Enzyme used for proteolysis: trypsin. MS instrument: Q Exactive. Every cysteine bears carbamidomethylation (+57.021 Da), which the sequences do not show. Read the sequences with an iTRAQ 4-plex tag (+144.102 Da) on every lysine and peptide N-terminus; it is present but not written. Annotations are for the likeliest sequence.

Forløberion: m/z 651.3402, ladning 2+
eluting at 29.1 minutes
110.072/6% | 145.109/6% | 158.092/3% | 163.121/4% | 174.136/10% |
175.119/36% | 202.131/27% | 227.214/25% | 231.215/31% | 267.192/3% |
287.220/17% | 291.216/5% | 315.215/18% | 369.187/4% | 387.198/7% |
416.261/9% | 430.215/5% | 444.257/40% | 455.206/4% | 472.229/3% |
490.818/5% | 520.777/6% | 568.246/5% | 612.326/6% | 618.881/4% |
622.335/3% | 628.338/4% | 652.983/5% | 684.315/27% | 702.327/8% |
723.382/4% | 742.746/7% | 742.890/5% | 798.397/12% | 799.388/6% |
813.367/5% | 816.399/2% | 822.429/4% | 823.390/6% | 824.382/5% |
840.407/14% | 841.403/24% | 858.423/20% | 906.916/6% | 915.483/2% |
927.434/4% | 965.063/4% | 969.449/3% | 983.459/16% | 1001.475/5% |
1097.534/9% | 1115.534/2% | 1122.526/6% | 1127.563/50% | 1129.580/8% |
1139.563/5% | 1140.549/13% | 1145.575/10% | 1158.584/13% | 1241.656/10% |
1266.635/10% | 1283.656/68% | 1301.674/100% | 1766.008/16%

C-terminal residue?
Arginine, R.

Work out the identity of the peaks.
145.109 whole tag | 158.092 y1-NH3 | 174.136 a1 | 175.119 y1 | 202.131 b1 | 287.220 a2 | 315.215 b2 | 369.187 y3-H2O | 387.198 y3 | 416.261 a3 | 444.257 b3 | 628.338 b5 | 684.315 int. PSMRPD | 840.407 y7-H2O | 841.403 y7-NH3 | 858.423 y7 | 915.483 b7 | 969.449 y8-H2O | 1127.563 b9 | 1301.674 prec

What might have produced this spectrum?
GIEPSMRPDR, very strong, 99%